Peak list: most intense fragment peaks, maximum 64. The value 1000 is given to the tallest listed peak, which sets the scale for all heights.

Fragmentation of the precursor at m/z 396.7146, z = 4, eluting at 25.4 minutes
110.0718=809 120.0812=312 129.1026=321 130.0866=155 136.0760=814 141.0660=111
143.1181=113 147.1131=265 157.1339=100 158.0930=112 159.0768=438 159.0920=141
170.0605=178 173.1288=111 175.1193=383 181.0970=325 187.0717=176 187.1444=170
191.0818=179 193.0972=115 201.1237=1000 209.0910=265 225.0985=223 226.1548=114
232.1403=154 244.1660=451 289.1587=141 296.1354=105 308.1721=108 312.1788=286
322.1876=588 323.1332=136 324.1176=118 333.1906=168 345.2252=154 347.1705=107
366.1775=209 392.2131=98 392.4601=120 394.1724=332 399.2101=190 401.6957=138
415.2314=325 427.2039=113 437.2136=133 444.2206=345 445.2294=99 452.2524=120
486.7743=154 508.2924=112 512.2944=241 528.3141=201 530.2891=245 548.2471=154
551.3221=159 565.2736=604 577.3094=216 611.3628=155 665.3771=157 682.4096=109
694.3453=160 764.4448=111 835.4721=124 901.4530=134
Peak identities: 147.11 (y1) | 244.17 (y2) | 415.23 (y4) | 528.31 (y5) | 665.38 (y6) | 333.19 (y6 2+) | 764.44 (y7) | 835.47 (y8) | 486.77 (y9 2+) | 530.29 (y10 2+) | 129.10 (y1-H2O) | 130.09 (y1-NH3) | 226.15 (y2-H2O) | 209.09 (b2-NH3) | 323.13 (b3-H2O) | 324.12 (b3-NH3) | 394.17 (b4-H2O) | 366.18 (b7-H2O 2+) | 401.70 (b8-H2O 2+) | 901.45 (b9-H2O) | 392.21 (precursor-H2O 4+) | 392.46 (precursor-NH3 4+) | 296.14 (internal SHA) | 308.17 (internal HAV) | 445.23 (internal HAVH) | 110.07 (Imm-H)
Peptide call: QPDALSHAVHIGNPK - 0.99
Chemical formula: C69H110N22O21
Cleavages seen: 9 of 14
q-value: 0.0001
Precursor neutral mass: 1582.829 Da
Order not shown by the fragments: Q1-L5, G12-N13

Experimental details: Proteolysis: trypsin. Fragmentation used: HCD.